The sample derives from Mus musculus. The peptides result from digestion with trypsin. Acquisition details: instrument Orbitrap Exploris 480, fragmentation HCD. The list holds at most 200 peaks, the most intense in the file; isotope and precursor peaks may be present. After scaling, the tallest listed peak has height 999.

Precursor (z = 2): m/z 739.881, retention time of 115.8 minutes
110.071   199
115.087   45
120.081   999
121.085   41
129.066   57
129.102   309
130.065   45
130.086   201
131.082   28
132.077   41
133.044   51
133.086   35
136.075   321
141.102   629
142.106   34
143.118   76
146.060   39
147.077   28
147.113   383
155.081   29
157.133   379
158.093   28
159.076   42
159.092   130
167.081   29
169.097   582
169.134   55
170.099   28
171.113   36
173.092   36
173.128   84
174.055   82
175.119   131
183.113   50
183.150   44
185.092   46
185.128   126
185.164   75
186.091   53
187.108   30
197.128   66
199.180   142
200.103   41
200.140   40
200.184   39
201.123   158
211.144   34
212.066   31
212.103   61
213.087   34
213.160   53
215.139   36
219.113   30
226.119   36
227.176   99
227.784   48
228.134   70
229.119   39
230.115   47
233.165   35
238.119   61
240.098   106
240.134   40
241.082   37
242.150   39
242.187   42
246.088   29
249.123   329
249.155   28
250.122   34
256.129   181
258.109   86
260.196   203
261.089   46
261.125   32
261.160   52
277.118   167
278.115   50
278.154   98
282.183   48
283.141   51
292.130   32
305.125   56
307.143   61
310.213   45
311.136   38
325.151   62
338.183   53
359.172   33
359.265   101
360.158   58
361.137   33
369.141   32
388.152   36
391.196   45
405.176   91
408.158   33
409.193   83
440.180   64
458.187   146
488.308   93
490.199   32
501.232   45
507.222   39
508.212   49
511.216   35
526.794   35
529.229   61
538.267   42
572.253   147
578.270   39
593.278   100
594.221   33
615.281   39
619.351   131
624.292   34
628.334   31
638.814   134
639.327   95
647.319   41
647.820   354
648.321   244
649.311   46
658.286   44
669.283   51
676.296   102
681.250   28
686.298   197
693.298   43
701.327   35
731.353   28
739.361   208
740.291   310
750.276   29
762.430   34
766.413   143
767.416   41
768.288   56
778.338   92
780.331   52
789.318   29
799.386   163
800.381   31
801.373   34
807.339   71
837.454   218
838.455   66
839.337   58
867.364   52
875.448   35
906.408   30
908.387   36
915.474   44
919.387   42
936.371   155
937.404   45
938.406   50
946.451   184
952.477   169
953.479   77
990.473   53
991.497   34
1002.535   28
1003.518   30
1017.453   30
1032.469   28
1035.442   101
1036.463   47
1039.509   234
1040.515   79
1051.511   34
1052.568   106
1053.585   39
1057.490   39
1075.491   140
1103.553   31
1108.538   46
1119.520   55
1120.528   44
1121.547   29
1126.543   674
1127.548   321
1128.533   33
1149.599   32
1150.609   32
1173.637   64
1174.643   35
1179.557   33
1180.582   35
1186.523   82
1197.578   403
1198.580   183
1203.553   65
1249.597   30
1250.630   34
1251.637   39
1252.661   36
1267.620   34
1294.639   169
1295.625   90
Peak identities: 120.081 -> immonium F, 121.085 -> immonium F+i, 129.102 -> y1-H2O, 130.086 -> y1-NH3, 147.113 -> y1, 157.133 -> a2, 185.128 -> b2, 238.119 -> int PAS-H2O, 242.187 -> y2-H2O, 256.129 -> int PAS, 260.196 -> y2, 282.183 -> b3, 359.265 -> y3, 360.158 -> int MEV, 361.137 -> int ASSD, 408.158 -> int FME, 458.187 -> int PASSD, 488.308 -> y4, 619.351 -> y5, 624.292 -> b7-H2O, 638.814 -> y12-H2O²⁺, 647.820 -> y12²⁺, 648.321 -> y12²⁺+i, 766.413 -> y6, 767.416 -> y6+i, 837.454 -> y7, 838.455 -> y7+i, 952.477 -> y8, 953.479 -> y8+i, 1039.509 -> y9, 1040.515 -> y9+i, 1108.538 -> y10-H2O, 1126.543 -> y10, 1127.548 -> y10+i, 1197.578 -> y11, 1198.580 -> y11+i, 1294.639 -> y12
Peptide: ALPASSDAFMEVLK 99%
Chemical formula: C66H107N15O21S; Intensity explained: 39%; Source protein: Kinetochore-associated protein 1 (Kntc1, Q8C3Y4); Protein positions: 505-518; Species: Mus musculus; Neutral mass: 1477.747 Da; Stretches of unproven order: A1-L2
Likely also present: FEQEFLNYMMK, charge 2, m/z 740.33; its peaks: 277.118 -> b2, 278.154 -> y2, 405.176 -> b3, 409.193 -> y3, 572.253 -> y4, 686.298 -> y5, 799.386 -> y6, 946.451 -> y7, 1075.491 -> y8, 1203.553 -> y9